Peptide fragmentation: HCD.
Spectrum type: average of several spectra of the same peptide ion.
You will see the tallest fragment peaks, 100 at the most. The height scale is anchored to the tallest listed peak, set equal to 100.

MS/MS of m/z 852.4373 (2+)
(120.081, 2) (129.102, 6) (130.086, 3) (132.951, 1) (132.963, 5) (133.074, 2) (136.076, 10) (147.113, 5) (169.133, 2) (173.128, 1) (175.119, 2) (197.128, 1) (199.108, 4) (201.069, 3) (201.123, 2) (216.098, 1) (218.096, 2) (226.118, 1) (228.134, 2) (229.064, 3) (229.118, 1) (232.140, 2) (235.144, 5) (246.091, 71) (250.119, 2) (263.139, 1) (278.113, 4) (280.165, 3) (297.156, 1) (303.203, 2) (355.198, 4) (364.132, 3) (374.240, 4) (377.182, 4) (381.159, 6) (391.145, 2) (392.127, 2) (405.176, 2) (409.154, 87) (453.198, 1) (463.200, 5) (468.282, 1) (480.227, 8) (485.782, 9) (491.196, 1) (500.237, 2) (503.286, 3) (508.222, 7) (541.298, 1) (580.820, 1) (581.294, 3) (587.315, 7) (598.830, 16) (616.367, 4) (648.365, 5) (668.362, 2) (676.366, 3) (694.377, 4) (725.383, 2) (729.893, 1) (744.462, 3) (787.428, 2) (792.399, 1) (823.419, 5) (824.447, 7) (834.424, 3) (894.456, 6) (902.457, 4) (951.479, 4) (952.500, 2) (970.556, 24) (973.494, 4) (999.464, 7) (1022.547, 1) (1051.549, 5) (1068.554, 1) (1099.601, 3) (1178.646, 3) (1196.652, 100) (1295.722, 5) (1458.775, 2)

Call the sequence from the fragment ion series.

The precursor ion (m/z 852.4373, charge 2+) has a neutral mass of 1702.860 Da.

y series | from C-terminus | start H2O + H+ (19.018):
y1 147.113: +128.095 = K
y? 303.203: +156.090 = maybe R, or G + V; order not shown
y? 374.240: +71.037 = A
y? 503.286: +129.046 = E
y? 616.367: +113.081 = L/I
y? 744.462: +128.095 = K
y? 970.556: +226.094 = maybe E + P; order not shown
y? 1099.601: +129.045 = E
y? 1196.652: +97.051 = P
y? 1295.722: +99.070 = V
y? 1458.775: +163.053 = Y
MH+ exceeds the last y ion by 245.09, corresponding to maybe M + N; order not shown

b series from the N-terminal end, starting value H+ (1.007):
b2 246.091: +245.084 = maybe M + N; order not shown
b3 409.154: +163.063 = Y
b4 508.222: +99.068 = V

Together the steps give <gap 245.084>YVPE<gap 226.094>KLEA<gap 156.090>K, with each open stretch written as its mass. Leu and Ile weigh the same, so both are written L.

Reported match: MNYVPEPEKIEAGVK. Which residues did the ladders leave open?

The gap of 245.084 is MN, calculated 245.083.
The gap of 226.094 is PE, calculated 226.095.
The gap of 156.090 is GV, calculated 156.090.
Whole peptide: calculated 1702.860 Da, measured 1702.860.

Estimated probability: 0.99
Peak assignments: 129.102 -> y1-18 | 130.086 -> y1-17 | 136.076 -> imm. Y | 147.113 -> y1 | 169.133 -> int VP-28 | 197.128 -> int VP | 218.096 -> a2 | 228.134 -> int AGV | 229.064 -> b2-17 | 235.144 -> int YV-28 | 246.091 -> b2 | 250.119 -> int NY-28 | 263.139 -> int YV | 278.113 -> int NY | 303.203 -> y3 | 355.198 -> int PEK | 374.240 -> y4 | 377.182 -> int NYV | 381.159 -> a3 | 391.145 -> b3-18 | 392.127 -> b3-17 | 409.154 -> b3 | 453.198 -> int PEPE | 468.282 -> int PEKI | 480.227 -> a4 | 485.782 -> y9^2+ | 491.196 -> b4-17 | 503.286 -> y5 | 508.222 -> b4 | 541.298 -> y10-18^2+ | 581.294 -> int PEPEK | 598.830 -> y11^2+ | 616.367 -> y6 | 648.365 -> y12^2+ | 668.362 -> int PEKIEA | 694.377 -> int PEPEKI | 729.893 -> y13^2+ | 744.462 -> y7 | 970.556 -> y9 | 1099.601 -> y10 | 1178.646 -> y11-18 | 1196.652 -> y11 | 1295.722 -> y12 | 1458.775 -> y13